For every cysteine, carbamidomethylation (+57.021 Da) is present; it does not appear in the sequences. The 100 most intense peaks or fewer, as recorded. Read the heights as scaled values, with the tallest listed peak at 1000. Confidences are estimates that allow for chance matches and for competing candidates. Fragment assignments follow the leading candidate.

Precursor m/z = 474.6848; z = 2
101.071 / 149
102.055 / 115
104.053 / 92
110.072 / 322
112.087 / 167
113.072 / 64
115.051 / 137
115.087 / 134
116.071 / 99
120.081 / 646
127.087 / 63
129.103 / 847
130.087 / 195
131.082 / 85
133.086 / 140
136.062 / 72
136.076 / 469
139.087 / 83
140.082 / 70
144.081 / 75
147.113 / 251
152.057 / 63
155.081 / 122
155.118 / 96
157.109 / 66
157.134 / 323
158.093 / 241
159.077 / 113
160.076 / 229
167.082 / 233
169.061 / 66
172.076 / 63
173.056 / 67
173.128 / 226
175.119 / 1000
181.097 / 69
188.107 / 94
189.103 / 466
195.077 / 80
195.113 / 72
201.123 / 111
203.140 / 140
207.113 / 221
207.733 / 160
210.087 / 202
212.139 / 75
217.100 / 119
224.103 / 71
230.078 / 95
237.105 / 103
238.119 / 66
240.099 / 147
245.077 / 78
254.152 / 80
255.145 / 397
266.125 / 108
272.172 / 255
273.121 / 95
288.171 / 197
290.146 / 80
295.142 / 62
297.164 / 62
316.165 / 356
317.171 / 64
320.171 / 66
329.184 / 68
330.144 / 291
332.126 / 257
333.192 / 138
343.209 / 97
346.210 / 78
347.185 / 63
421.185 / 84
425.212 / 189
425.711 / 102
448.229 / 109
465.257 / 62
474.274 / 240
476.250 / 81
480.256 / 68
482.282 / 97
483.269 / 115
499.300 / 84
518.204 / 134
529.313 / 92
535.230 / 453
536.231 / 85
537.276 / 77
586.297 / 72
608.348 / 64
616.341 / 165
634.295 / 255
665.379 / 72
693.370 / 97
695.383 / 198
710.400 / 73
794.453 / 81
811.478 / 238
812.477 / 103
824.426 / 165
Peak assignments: 104.053 immonium M, 112.087 immonium R-17, 120.081 immonium F, 157.109 y1-18, 158.093 y1-17, 175.119 y1, 217.100 b2-98, 273.121 y2-17, 290.146 y2, 316.165 b3-98, 317.171 b3-98 isotope, 421.185 y3, 518.204 y4-17, 535.230 y4, 536.231 y4 isotope, 634.295 y5
Peptide candidates:
1. S[Phospho]FVNMDR: 99%
Calculated mass: 947.3572 Da | Error: -2.3 ppm | Bond coverage: 5 of 6 | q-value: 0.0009 | Measured neutral mass: 947.355 Da | Order taken from the database: S1-F2

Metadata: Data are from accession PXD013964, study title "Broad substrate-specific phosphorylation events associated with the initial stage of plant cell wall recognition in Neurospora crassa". Sample origin: Neurospora crassa. Experimental condition: strain: FGSC 2489; genotype: wild type; medium: Vogel's salts, pre-grown on 2% sucrose; treatment: glucomannodextrins; dose: 2 mM; time: 2 minute; extract: IMAC phosphopeptide enrichment. Digest: trypsin. Instrument of acquisition: Q Exactive.